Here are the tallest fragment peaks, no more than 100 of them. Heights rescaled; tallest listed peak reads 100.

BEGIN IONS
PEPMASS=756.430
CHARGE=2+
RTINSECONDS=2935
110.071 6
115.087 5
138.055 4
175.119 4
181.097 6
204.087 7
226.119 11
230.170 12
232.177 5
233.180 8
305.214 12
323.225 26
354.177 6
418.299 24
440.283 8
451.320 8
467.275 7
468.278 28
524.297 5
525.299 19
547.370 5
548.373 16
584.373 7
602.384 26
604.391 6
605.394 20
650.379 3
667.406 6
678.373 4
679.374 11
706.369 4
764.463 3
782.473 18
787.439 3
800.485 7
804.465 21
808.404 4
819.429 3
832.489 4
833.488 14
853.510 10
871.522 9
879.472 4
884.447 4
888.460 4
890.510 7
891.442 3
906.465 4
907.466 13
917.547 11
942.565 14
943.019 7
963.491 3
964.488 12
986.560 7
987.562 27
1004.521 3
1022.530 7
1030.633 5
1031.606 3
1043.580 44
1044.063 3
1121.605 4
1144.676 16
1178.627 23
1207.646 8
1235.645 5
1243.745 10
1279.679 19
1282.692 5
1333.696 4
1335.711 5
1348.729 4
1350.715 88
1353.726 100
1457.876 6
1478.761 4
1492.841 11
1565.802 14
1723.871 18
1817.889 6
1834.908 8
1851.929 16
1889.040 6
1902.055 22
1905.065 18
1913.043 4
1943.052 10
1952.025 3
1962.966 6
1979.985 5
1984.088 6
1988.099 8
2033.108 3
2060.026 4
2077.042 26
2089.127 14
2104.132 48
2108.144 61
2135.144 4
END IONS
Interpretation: (tmtpro)-YGPGPMGPK(tmtpro) (prob. 0.99)
Bonds covered: 7 of 8
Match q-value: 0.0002
Protein: Protein bassoon (Bsn, O88778)
Protein positions: 3329-3337
Protein's organism: Rattus norvegicus
Precursor neutral mass: 1510.845 Da
Labelled peaks: b1 at 468.278, y7 at 987.562, y3 at 605.394, b2 at 525.299, y2 at 548.373, y5 at 833.488, b6 at 907.466, whole tag at 305.214, b7 at 964.488, b4 at 679.374, a1 at 440.283, y1 at 451.320, y6 at 890.510, a6 at 879.472

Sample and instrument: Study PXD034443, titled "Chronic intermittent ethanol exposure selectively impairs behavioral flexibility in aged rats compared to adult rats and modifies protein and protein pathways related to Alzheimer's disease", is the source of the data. The specimen is from Rattus norvegicus. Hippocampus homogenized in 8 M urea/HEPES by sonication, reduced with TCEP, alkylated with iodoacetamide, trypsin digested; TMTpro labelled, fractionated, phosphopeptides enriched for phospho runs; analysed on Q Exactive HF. Experimental condition: material: hippocampus; time: aged (70 weeks old at start); tmt mix: ethanol gavage and water gavage rats; fraction: 12. The proteins were cleaved with trypsin. Which instrument? Q Exactive HF.